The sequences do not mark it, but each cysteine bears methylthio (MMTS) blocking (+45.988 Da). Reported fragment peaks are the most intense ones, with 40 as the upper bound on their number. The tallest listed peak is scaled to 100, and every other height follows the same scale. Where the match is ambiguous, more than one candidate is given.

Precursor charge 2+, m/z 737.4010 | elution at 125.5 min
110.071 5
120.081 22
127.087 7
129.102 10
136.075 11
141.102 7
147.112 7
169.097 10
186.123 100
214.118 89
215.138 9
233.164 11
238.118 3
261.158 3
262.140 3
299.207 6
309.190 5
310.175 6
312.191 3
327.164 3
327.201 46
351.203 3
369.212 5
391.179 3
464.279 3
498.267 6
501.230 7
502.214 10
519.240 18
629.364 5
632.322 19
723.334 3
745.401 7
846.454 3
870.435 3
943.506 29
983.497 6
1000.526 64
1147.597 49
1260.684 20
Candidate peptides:
1. NVLFGPTLIQEDK | 99%
PTMs: none; Molecular formula: C67H108N16O21; Monoisotopic mass: 1472.7875 Da; Error: -0.0 ppm; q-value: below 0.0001; From protein: Putative zinc metalloprotease TRE2 (TRE2, Q08693); Location: 742-754; Taxon: Saccharomyces cerevisiae
Labelled peaks: 120.081 (Imm-F); 129.102 (y1-18); 147.112 (y1); 186.123 (a2); 214.118 (b2); 215.138 (int TL); 233.164 (int LF-28); 261.158 (int LF); 262.140 (y2); 299.207 (a3); 309.190 (b3-18); 310.175 (b3-17); 312.191 (int PTL); 327.201 (b3); 369.212 (int GPTL); 391.179 (y3); 501.230 (y4-18); 502.214 (y4-17); 519.240 (y4); 632.322 (y5); 745.401 (y6); 846.454 (y7); 943.506 (y8); 983.497 (y9-17); 1000.526 (y9); 1147.597 (y10); 1260.684 (y11)

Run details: Sample source (organism): Saccharomyces cerevisiae. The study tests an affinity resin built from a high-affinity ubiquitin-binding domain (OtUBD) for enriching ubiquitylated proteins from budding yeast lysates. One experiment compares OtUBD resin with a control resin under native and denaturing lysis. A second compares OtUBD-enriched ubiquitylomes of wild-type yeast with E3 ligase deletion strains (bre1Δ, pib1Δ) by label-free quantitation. Conditions of this sample: material: whole cell lysate, affinity pulldown eluate; medium: YPD; time: mid-exponential phase. The peptides come from proteins digested with trypsin. Instrument of acquisition: Q Exactive.